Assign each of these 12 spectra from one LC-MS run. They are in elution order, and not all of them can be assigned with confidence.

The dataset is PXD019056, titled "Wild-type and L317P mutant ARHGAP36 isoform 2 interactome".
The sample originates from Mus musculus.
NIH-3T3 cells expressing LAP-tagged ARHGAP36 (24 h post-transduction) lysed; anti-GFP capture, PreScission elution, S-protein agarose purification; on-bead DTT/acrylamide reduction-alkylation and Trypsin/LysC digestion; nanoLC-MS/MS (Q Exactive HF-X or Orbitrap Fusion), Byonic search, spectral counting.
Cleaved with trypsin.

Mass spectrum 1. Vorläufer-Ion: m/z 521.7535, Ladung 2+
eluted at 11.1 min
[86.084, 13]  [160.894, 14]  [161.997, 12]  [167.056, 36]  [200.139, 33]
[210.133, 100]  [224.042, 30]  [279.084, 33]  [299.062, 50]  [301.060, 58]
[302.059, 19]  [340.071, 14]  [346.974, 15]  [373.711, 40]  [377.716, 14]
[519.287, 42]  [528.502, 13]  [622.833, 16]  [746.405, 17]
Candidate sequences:
1. KAWDM[Oxidation]TFK: 0.60
Precursor neutral mass: 1041.492 Da
Peak assignments:
200.139	b2

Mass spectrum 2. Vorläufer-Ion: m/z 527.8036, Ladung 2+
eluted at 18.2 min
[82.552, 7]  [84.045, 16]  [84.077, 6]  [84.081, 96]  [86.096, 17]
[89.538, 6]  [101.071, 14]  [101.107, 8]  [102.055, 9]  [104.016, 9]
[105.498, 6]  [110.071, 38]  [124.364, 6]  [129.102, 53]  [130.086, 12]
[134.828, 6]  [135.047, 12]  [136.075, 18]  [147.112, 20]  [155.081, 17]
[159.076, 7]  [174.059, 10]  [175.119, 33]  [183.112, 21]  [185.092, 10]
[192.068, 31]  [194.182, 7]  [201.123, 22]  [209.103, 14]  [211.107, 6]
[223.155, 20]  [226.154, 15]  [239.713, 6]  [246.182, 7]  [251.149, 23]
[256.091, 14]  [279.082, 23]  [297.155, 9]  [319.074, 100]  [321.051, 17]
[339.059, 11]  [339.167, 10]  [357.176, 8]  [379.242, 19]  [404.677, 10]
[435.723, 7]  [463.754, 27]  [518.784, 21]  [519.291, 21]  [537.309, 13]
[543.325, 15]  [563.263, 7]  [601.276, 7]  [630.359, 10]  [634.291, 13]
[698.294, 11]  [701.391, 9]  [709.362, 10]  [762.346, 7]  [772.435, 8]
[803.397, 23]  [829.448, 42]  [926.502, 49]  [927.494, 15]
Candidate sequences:
1. KPGAASPLASR: 0.99
Mods: none | Error: -0.4 ppm | Protein match: Protocadherin gamma-C3 (Pcdhgc3, Q91XX1) | Precursor neutral mass: 1053.593 Da
Peak assignments:
84.081	K-17 immonium
926.502	y10
829.448	y9
175.119	y1
463.754	y10(2+)
519.291	prec-17(2+)
86.096	L/I immonium
543.325	y5
226.154	b2
630.359	y6
701.391	y7
297.155	PGAA internal
101.107	a1
772.435	y8

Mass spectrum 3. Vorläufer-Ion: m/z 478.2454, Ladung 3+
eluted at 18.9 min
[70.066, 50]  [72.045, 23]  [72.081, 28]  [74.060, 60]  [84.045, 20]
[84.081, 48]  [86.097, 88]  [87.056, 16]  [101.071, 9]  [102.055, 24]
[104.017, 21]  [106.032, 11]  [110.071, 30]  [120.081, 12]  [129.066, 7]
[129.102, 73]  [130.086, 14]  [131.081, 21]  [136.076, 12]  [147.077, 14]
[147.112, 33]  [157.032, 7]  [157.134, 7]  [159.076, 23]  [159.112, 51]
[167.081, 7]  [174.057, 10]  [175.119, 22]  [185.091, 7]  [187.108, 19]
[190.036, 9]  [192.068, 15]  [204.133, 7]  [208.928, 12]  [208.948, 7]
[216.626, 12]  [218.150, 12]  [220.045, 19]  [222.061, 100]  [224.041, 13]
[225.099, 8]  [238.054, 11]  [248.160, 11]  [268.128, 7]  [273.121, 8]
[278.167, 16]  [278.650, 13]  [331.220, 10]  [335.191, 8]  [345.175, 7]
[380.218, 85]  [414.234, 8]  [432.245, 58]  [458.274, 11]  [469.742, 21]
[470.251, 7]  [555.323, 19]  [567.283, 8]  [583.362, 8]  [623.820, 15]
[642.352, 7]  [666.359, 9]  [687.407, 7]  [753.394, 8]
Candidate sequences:
1. TGNSEKEAALPSTK: 0.99
Mods: none | Error: -4.3 ppm | Protein match: Pre-mRNA 3'-end-processing factor FIP1 (Fip1l1, Q9D824) | Precursor neutral mass: 1431.714 Da
Peak assignments:
86.097	L/I immonium
129.102	y1-18
74.060	y1(2+)
432.245	y4
70.066	P immonium
84.081	K-17 immonium
147.112	y1
102.055	E immonium
159.076	b2
131.081	a2
84.045	E-18 immonium
87.056	N immonium
130.086	y1-17
216.626	y4(2+)
248.160	y2
335.191	y3
273.121	b3
414.234	y4-18
687.407	y7
345.175	SEK internal

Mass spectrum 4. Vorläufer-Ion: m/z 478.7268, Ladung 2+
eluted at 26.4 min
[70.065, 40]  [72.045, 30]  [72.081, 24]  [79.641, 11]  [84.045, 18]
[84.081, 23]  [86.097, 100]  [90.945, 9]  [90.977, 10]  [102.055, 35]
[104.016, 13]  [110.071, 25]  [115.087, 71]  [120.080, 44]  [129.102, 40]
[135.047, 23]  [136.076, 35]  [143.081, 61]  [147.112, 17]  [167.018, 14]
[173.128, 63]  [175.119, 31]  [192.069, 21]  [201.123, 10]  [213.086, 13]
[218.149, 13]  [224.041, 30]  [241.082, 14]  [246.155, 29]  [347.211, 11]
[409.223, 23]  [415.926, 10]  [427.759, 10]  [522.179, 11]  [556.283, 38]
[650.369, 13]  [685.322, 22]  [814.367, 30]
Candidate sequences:
1. AAEEFYAR: 0.99
Mods: none | Error: -0.9 ppm | Protein match: Protein zwilch homolog (Zwilch, Q8R060) | Precursor neutral mass: 955.439 Da
Peak assignments:
115.087	a2
143.081	b2
120.080	F immonium
556.283	y4
102.055	E immonium
136.076	Y immonium
175.119	y1
814.367	y6
246.155	y2
409.223	y3
685.322	y5
84.045	E-18 immonium

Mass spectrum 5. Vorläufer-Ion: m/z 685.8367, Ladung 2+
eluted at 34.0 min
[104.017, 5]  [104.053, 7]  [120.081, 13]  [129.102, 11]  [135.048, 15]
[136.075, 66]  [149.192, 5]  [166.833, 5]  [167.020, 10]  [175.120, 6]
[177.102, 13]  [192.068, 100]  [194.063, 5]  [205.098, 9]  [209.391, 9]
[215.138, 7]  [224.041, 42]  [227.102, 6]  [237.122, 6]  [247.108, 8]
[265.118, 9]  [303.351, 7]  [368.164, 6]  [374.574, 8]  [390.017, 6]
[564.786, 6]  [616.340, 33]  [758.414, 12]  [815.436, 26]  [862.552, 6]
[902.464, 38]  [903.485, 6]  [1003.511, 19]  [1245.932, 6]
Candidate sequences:
1. GFYTSGAAPSVSAR: 0.99
Mods: none | Error: -2.8 ppm | Protein match: Replication factor C subunit 1 (Rfc1, P35601) | Precursor neutral mass: 1369.659 Da
Peak assignments:
136.075	Y immonium
902.464	y10
616.340	y6
815.436	y9
1003.511	y11
120.081	F immonium
177.102	a2
758.414	y8
265.118	YT internal
205.098	b2
247.108	YT-18 internal
237.122	YT-28 internal
175.120	y1
368.164	b3

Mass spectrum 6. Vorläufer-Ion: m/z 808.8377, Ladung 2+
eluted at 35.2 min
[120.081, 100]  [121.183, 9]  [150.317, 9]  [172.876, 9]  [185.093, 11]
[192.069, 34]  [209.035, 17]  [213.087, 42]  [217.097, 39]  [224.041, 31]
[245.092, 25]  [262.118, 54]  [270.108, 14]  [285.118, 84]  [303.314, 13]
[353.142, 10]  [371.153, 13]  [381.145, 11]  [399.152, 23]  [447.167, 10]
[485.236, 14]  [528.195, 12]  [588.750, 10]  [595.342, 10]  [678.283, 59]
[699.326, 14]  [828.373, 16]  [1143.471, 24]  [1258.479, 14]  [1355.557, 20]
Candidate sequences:
1. FNPDGEEEDVTVHE: 0.90
Mods: none | Error: -1.8 ppm | Protein match: Centrosomal protein of 170 kDa (Cep170, Q6A065) | Precursor neutral mass: 1615.661 Da
Peak assignments:
120.081	F immonium
285.118	y2
678.283	y12(2+)
262.118	b2
213.087	PD internal
245.092	b2-17
1143.471	y10
399.152	PDGE internal
1355.557	y12
828.373	y7
699.326	y6
485.236	y4
270.108	PDG internal
528.195	PDGEE internal
185.093	PD-28 internal

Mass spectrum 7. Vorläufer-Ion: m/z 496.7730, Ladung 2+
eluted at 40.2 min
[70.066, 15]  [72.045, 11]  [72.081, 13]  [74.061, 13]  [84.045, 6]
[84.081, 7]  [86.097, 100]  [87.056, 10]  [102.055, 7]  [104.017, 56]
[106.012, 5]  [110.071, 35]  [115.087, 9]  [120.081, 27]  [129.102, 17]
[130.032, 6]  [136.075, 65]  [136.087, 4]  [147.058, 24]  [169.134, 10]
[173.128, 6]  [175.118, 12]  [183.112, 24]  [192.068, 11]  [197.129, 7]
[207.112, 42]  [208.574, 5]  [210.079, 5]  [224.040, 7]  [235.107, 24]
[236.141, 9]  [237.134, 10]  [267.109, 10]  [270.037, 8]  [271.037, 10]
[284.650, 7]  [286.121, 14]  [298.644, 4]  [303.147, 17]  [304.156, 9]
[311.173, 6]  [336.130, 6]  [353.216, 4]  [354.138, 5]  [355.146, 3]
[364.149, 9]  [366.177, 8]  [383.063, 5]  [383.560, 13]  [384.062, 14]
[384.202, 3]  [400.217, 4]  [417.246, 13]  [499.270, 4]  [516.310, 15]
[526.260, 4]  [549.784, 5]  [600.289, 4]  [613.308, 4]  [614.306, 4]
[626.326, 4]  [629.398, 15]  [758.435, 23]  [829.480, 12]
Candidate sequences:
1. YAELVLER: 0.99
Mods: none | Error: -2.4 ppm | Protein match: Protocadherin gamma-C3 (Pcdhgc3, Q91XX1) | Precursor neutral mass: 991.531 Da
Peak assignments:
86.097	L/I immonium
136.075	Y immonium
207.112	a2
235.107	b2
758.435	y6
516.310	y4
629.398	y5
417.246	y3
72.081	V immonium
829.480	y7
175.118	y1
364.149	b3
304.156	y2
102.055	E immonium
84.045	E-18 immonium
400.217	y3-17

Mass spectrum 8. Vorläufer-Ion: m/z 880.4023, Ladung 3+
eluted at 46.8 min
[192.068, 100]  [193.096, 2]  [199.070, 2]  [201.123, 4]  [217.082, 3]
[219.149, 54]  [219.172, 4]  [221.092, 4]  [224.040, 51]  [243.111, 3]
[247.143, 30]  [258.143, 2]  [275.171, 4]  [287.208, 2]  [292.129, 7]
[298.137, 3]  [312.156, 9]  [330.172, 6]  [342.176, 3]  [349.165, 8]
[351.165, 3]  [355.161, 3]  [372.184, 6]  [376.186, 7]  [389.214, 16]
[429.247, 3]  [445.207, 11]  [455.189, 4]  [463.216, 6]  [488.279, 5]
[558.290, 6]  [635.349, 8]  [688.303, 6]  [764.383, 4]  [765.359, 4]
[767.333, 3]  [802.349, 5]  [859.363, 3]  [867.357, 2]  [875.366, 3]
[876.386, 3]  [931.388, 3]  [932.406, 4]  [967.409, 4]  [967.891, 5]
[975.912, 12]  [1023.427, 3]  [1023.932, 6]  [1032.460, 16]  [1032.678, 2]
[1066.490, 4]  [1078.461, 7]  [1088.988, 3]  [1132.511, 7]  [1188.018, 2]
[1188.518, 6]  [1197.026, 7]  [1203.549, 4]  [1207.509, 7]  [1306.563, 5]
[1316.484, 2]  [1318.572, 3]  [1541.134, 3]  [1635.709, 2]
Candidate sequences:
1. FVESILSNNTTDDHC[Propionamide]QEFVNQK: 0.99
Mods: propionamide on C15 | Error: -4.5 ppm | Protein match: E3 ubiquitin-protein ligase HUWE1 (Huwe1, Q7TMY8) | Precursor neutral mass: 2638.185 Da
Peak assignments:
219.149	a2
247.143	b2
389.214	y3
1032.460	y17(2+)
975.912	y16(2+)
445.207	b4-18
635.349	y5
1132.511	y19(2+)
376.186	b3
1197.026	y20(2+)
463.216	b4
1023.932	y17-17(2+)
372.184	y3-17
1188.518	y20-17(2+)
558.290	b5-18
488.279	y4
201.123	SI internal
1066.490	y8
932.406	y15(2+)
1203.549	y9
275.171	y2
764.383	y6
967.409	y16-17(2+)
1318.572	y10
217.082	ES internal
1088.988	y18(2+)
342.176	VNQ internal
875.366	y14(2+)
199.070	ES-18 internal
258.143	y2-17
1188.018	y20-18(2+)
1635.709	y13

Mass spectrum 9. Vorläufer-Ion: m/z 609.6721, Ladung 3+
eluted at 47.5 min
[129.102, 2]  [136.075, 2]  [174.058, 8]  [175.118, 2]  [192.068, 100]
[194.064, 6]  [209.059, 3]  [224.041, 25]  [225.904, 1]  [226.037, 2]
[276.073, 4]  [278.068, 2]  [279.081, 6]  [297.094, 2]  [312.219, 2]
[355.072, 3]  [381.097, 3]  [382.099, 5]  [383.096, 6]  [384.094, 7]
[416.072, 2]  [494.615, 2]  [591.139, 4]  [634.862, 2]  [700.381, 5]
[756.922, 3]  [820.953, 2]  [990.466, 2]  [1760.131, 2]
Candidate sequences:
1. VSQLMEWANKRPVIR: 0.90
Mods: none | Error: -2.2 ppm | Protein match: Dolichyl-diphosphooligosaccharide--protein glycosyltransferase subunit MAGT1 (Magt1, Q9CQY5) | Precursor neutral mass: 1825.994 Da
Peak assignments:
700.381	y11(2+)
756.922	y12(2+)
634.862	y10(2+)
820.953	y13(2+)
175.118	y1

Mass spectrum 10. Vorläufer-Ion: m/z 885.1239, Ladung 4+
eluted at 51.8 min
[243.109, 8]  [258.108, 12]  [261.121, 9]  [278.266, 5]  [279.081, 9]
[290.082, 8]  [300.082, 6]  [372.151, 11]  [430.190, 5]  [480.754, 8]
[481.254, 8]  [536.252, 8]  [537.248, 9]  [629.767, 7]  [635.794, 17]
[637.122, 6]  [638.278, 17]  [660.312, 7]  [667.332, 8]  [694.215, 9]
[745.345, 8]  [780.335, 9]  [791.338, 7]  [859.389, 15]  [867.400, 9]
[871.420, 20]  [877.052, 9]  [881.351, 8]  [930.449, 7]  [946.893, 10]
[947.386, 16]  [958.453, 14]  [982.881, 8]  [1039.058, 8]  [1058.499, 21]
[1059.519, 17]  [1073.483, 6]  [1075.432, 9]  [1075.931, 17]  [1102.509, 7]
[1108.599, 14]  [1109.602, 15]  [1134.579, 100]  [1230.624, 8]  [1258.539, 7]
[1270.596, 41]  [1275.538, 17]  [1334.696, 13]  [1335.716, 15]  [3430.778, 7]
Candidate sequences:
1. IEHTYTGGVDSDLGEAMSDC[Propionamide]DPDGPLMC[Propionamide]HTTK: 0.90
Mods: propionamide on C20 and propionamide on C28 | Error: -5.0 ppm | Protein match: 116 kDa U5 small nuclear ribonucleoprotein component (Eftud2, O08810) | Precursor neutral mass: 3536.466 Da
Peak assignments:
1270.596	y11
1058.499	y9
638.278	b12(2+)
1275.538	b12
635.794	y11(2+)
1075.931	y19(2+) iso1
947.386	y16(2+) iso1
859.389	b8
958.453	b9
258.108	GEA internal
946.893	y16(2+)
537.248	b10(2+)
780.335	y13(2+)
1075.432	y19(2+)
745.345	b6
881.351	y15(2+)
791.338	y6
660.312	y5
1073.483	b10
430.190	b8(2+)

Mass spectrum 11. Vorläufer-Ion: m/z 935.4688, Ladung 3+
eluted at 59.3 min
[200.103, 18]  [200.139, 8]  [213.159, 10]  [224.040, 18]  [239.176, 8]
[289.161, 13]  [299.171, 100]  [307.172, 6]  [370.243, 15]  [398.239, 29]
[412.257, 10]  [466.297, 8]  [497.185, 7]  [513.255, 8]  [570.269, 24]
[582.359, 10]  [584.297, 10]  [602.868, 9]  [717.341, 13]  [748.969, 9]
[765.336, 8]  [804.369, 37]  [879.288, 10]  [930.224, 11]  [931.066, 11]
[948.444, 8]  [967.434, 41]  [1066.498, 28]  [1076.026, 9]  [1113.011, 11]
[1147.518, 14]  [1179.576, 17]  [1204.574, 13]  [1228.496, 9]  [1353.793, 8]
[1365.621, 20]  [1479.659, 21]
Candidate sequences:
1. VAQVLATDLDEGLNGEIVYSFGSHNR: 0.90
Mods: none | Error: +2.5 ppm | Protein match: Protocadherin gamma-C3 (Pcdhgc3, Q91XX1) | Precursor neutral mass: 2803.385 Da
Peak assignments:
299.171	b3
967.434	y8
804.369	y7
398.239	b4
1066.498	y9
570.269	y5
200.103	AQ internal
1179.576	y10
370.243	a4
1147.518	y21(2+)
717.341	y6
289.161	y2
582.359	b6
213.159	VL internal
412.257	AQVL internal
513.255	y4

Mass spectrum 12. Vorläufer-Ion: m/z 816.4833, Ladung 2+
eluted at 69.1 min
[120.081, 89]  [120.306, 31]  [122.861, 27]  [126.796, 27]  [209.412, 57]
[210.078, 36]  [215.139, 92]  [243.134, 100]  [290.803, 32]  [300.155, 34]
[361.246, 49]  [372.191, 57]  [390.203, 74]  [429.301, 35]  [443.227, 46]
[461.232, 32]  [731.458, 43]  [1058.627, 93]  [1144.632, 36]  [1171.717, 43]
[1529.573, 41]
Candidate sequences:
1. ELFALDLVTGVLTIK: 0.90
Mods: none | Error: -1.5 ppm | Protein match: Protocadherin gamma-C3 (Pcdhgc3, Q91XX1) | Precursor neutral mass: 1630.952 Da
Peak assignments:
243.134	b2
1058.627	y10
215.139	a2
120.081	F immonium
390.203	b3
372.191	b3-18
361.246	y3
443.227	b4-18
1171.717	y11
731.458	y7
300.155	ALD internal
461.232	b4